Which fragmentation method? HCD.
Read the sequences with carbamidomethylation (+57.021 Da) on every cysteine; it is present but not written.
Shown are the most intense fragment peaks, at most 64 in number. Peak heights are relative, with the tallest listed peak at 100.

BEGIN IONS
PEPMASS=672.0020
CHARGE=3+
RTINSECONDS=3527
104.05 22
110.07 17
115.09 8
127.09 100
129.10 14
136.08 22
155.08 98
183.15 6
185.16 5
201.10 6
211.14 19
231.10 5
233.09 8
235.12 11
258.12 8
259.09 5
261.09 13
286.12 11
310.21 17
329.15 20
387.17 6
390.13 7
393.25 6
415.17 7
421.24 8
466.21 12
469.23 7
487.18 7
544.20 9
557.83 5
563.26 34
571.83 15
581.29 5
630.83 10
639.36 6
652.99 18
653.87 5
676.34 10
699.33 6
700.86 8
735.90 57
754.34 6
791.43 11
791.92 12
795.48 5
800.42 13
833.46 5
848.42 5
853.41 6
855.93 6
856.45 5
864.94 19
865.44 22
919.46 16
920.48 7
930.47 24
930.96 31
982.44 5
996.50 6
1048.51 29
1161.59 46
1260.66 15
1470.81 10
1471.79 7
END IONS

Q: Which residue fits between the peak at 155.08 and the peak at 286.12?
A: The gap amounts to 131.04; the matching residue is methionine (M) at residue mass 131.04.

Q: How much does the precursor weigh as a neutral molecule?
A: Using (m/z − 1.00728) × 3, the mass is 2012.984 Da.

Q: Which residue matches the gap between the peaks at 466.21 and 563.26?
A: The spacing comes out at 97.05. That corresponds to proline (P), residue mass 97.05.

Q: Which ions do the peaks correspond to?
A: y2 +YF (329.15); y3 +H (466.21); y4 +P (563.26); y5 +L (676.34); y7 +KD (919.46); y8 +E (1048.51); y9 +I (1161.59); y9 2+ (581.29); y10 +V (1260.66); y10 2+ (630.83); y12 +PL (1470.81); y12 2+ (735.90); y13 2+ +E (800.42); y14 2+ +E (864.94); y15 2+ +M (930.47); y16 3+ +P (652.99); b2 +GP (155.08); b3 +M (286.12); b4 +E (415.17); b5 +E (544.20); b7 +PL (754.34); b8 +V (853.41); y13-H2O 2+ (791.43); y13-NH3 2+ (791.92); y14-H2O 2+ (855.93); a2 (127.09); a3 (258.12); a4 (387.17); int. PL-CO (183.15); int. PL (211.14); int. EE-CO (231.10); int. ME-CO (233.09); int. PH (235.12); int. EE (259.09); int. ME (261.09); int. PLV (310.21); int. MEE (390.13); int. EEPL (469.23); int. PMEE (487.18); Imm-M (104.05); Imm-H (110.07); Imm-Y (136.08); y14 2+ M+1 (865.44); y15 2+ M+1 (930.96)

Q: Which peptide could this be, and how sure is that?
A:
1. GPMEEPLVIEKDLPHYF | secure, 99%